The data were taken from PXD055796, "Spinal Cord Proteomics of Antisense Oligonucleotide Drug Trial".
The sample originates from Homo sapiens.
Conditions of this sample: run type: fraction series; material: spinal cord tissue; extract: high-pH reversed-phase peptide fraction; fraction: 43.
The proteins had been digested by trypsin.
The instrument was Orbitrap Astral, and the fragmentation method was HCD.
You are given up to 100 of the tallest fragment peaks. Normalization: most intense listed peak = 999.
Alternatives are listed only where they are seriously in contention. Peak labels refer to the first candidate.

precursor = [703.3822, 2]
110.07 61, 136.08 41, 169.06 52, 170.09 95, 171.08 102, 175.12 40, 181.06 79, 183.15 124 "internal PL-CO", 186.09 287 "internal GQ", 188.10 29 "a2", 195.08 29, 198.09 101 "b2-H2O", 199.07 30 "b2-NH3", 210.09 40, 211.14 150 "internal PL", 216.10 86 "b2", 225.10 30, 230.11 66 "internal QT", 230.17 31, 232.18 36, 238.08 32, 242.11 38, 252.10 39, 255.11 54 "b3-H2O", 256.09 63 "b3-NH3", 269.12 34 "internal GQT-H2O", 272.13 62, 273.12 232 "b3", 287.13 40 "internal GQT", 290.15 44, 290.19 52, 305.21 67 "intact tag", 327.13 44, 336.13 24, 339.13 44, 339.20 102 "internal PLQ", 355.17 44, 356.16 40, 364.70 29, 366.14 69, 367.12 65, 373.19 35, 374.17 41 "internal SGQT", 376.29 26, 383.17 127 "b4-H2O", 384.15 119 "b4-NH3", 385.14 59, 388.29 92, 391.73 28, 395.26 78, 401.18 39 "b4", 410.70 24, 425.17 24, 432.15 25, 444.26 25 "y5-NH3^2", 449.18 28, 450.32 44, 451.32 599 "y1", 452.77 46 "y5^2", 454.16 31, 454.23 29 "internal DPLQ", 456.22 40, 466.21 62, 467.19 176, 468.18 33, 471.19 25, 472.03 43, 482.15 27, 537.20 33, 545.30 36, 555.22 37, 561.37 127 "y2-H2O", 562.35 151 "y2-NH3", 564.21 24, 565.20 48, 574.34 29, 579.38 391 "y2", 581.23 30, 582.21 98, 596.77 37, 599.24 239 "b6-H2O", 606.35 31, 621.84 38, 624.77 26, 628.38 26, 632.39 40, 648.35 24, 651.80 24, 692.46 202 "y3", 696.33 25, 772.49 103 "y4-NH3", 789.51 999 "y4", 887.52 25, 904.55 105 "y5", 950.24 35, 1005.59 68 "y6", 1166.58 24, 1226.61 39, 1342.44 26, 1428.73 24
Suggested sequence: QSGQTDPLQK[+304.2071] - almost certain, 99%
Modified residues: a TMTpro tag on K10 | Molecular formula: C53[13C]7H101N15[15N]2O21 | Calculated mass: 1404.7533 Da | Mass error: -2.5 ppm | Bond coverage: 8 of 9 | Protein: Ras GTPase-activating-like protein IQGAP1 (IQGAP1, P46940) | Position in protein: 359-368 | Taxon: Homo sapiens | Stretches of unproven order: Q1-S2